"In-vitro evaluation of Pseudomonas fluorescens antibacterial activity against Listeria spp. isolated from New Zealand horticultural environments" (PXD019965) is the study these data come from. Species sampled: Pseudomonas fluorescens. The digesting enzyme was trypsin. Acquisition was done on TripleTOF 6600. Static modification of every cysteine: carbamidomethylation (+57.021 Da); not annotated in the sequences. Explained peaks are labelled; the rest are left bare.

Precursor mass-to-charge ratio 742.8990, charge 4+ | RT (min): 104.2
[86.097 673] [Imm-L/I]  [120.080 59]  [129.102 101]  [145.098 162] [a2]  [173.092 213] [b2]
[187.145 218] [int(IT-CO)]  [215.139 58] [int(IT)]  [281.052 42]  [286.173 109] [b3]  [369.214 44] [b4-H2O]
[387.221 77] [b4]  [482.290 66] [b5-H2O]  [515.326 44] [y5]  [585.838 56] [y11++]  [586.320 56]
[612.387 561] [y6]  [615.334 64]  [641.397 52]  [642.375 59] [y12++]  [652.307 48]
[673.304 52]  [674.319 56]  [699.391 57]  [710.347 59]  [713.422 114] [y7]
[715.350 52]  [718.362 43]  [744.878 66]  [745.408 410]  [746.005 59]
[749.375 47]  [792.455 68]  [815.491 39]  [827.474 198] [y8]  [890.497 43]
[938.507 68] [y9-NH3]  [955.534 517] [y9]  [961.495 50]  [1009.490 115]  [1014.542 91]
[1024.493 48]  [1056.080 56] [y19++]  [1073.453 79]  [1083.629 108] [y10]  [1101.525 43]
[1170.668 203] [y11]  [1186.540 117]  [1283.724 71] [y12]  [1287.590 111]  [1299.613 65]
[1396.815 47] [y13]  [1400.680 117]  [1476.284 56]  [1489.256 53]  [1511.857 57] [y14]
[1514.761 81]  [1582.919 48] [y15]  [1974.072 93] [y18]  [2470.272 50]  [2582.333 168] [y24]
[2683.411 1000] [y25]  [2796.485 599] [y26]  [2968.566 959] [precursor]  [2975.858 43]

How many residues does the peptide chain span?
A total of 28 residues.

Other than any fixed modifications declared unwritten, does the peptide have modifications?
No, there is none to report.

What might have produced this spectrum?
{"TAITITDAAHDYLADLLSKQNTPGIGIR": "99%"}